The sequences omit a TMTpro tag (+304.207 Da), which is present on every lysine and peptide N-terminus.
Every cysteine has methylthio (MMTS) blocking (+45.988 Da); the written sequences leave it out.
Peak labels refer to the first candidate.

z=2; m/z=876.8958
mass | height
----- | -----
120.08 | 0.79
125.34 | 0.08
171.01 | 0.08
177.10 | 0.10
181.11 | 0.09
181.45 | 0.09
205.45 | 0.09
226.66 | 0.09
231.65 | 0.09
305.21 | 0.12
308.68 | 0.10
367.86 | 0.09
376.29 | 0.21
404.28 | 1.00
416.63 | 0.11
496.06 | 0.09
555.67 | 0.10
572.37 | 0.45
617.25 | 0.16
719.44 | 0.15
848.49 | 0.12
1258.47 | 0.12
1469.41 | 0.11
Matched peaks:
404.28 b1+ +V
572.37 b3+ +PA
719.44 b4+ +F
848.49 b5+ +E
376.29 a1+
120.08 F immonium
305.21 intact tag
Sequence: VPAFEGDDGFCVF
ID confidence: 0.75
Runners-up: none

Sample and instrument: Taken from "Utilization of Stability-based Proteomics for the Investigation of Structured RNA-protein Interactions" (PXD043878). Species: Homo sapiens. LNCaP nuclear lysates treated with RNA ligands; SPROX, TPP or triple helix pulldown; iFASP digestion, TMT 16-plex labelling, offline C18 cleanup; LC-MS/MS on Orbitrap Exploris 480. Recorded for this sample: strain: LNCaP; material: nuclear lysate. Cleaved with trypsin. Instrument: Orbitrap Exploris 480 (fragmentation by HCD).